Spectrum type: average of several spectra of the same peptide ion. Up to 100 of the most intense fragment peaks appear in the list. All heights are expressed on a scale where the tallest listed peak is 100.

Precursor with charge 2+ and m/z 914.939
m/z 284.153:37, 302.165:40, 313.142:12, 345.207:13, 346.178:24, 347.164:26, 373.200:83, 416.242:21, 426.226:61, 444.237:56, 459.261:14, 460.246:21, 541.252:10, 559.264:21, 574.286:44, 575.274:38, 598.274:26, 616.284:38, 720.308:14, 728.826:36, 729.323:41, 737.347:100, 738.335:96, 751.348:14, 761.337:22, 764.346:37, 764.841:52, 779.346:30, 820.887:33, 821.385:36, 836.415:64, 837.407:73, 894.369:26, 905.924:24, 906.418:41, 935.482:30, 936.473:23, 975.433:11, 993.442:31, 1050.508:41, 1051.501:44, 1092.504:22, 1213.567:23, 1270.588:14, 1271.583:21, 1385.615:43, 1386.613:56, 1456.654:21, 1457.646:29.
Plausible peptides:
#1 TSLAAN(+0.98)GYDVVYDINGR (99%)
Modified residues: deamidation on N6 | Elemental formula: C79H121N21O29 | Residues the ladder does not order: T1-S2, N15-R17
Identified fragments:
- 737.35: y6
- 373.20: b4
- 836.42: y7
- 426.23: b5-18
- 1386.61: y12 13C
- 444.24: b5
- 764.84: y14^2 13C
- 1051.50: y9 13C
- 574.29: y5
- 1385.62: y12
- 729.32: y13^2 13C
- 1050.51: y9
- 906.42: parent-17^2
- 302.17: b3
- 616.28: b7
- 764.35: y14^2
- 284.15: b3-18
- 821.39: y15^2 13C
- 728.83: y13^2
- 820.89: y15^2
- 993.44: b10
- 779.35: b8
- 935.48: y8
- 1457.65: y13 13C
- 894.37: b9
- 598.27: b7-18
- 905.92: parent-18^2
- 346.18: y3
- 1213.57: y10
- 936.47: y8 13C
- 1092.50: b11
- 761.34: b8-18
- 1456.65: y13
- 559.26: b6
- 1271.58: y11 13C
- 416.24: a5
- 459.26: y4
- 1270.59: y11
- 751.35: a8
- 345.21: a4
- 975.43: b10-18
- 541.25: b6-18

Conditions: Derived from Zea mays. Precursors were fragmented using CID.